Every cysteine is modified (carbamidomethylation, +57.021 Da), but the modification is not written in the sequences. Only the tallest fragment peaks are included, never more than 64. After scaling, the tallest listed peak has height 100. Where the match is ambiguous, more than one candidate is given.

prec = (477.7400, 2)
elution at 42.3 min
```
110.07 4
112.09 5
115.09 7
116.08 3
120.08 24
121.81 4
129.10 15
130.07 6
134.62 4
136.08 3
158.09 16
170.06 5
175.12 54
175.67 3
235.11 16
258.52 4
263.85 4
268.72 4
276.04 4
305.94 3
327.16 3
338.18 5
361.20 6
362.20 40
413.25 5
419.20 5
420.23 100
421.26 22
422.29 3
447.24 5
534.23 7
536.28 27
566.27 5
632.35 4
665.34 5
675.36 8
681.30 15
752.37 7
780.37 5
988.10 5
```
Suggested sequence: DFRDFVR (prob. 0.90)
Modifications: none
Formula: C43H63N13O12
Mass error: -6.8 ppm
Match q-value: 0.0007
From protein: Inactive C-alpha-formylglycine-generating enzyme 2 (SUMF2, Q8NBJ7)
Residues: 73-79
Neutral mass: 953.465 Da
Order taken from the database: F2-R3
Marked peaks:
```
110.07 4 [n/a]
112.09 5 [immonium R-NH3]
115.09 7 [n/a]
116.08 3 [n/a]
120.08 24 [immonium F]
121.81 4 [n/a]
129.10 15 [n/a]
130.07 6 [n/a]
134.62 4 [n/a]
136.08 3 [n/a]
158.09 16 [y_1-NH3]
170.06 5 [n/a]
175.12 54 [y_1]
175.67 3 [n/a]
235.11 16 [a_2]
258.52 4 [n/a]
263.85 4 [n/a]
268.72 4 [n/a]
276.04 4 [n/a]
305.94 3 [n/a]
327.16 3 [n/a]
338.18 5 [y_5-NH3++]
361.20 6 [n/a]
362.20 40 [n/a]
413.25 5 [n/a]
419.20 5 [b_3]
420.23 100 [y_6++]
421.26 22 [y_3]
422.29 3 [n/a]
447.24 5 [n/a]
534.23 7 [b_4]
536.28 27 [y_4]
566.27 5 [n/a]
632.35 4 [n/a]
665.34 5 [n/a]
675.36 8 [y_5-NH3]
681.30 15 [b_5]
752.37 7 [a_6]
780.37 5 [b_6]
988.10 5 [n/a]
```

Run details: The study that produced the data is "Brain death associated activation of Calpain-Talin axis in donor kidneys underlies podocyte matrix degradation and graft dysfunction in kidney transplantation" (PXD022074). Sample organism: Homo sapiens. The sample: run type: fraction series; material: kidney cortex biopsy, pooled; fraction: gel slice 17. The protease here was trypsin. Spectra from Q Exactive HF.